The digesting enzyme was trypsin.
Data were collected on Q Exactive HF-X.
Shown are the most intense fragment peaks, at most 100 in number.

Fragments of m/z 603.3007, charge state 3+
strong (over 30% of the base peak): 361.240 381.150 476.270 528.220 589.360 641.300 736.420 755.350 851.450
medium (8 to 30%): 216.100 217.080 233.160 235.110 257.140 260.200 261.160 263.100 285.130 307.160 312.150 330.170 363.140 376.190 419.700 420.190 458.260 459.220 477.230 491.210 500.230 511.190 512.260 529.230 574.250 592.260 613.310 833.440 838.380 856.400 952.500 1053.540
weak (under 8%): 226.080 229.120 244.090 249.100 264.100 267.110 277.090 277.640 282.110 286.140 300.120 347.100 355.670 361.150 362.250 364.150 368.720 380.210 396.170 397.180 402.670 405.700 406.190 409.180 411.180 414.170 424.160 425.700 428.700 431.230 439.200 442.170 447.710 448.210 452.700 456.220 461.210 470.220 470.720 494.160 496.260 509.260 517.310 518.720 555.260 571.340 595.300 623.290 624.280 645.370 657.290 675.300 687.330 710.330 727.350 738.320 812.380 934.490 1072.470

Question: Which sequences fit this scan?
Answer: NEHFLNTTDFLDTIK, 99%

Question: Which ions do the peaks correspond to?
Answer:
  260.200 y2
  361.240 y3
  476.270 y4
  589.360 y5
  736.420 y6
  368.720 y6²⁺
  851.450 y7
  952.500 y8
  1053.540 y9
  244.090 b2
  381.150 b3
  528.220 b4
  641.300 b5
  755.350 b6
  856.400 b7
  428.700 b7²⁺
  1072.470 b9
  458.260 y4-H2O
  571.340 y5-H2O
  833.440 y7-H2O
  934.490 y8-H2O
  226.080 b2-H2O
  363.140 b3-H2O
  511.190 b4-NH3
  623.290 b5-H2O
  624.280 b5-NH3
  312.150 b5-H2O²⁺
  738.320 b6-NH3
  838.380 b7-H2O
  419.700 b7-H2O²⁺
  420.190 b7-NH3²⁺
  470.220 b8-H2O²⁺
  470.720 b8-NH3²⁺
  216.100 a2
  613.310 a5
  727.350 a6
  217.080 TD internal
  229.120 LD internal
  249.100 EH-H2O internal
  261.160 FL internal
  263.100 DF internal
  267.110 EH internal
  364.150 TDF internal
  477.230 TDFL internal
  491.210 DFLD internal
  512.260 HFLN internal

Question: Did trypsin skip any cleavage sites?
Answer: None.

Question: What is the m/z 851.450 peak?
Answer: The peak at m/z 851.450 belongs to y7, i.e. the last 7 residues (DFLDTIK), charge 1+.

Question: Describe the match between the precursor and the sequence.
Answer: m/z (calc) = 603.3002; error = +0.8 ppm.

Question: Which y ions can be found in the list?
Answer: y2, y3, y4, y5, y6, y7, y8 and y9.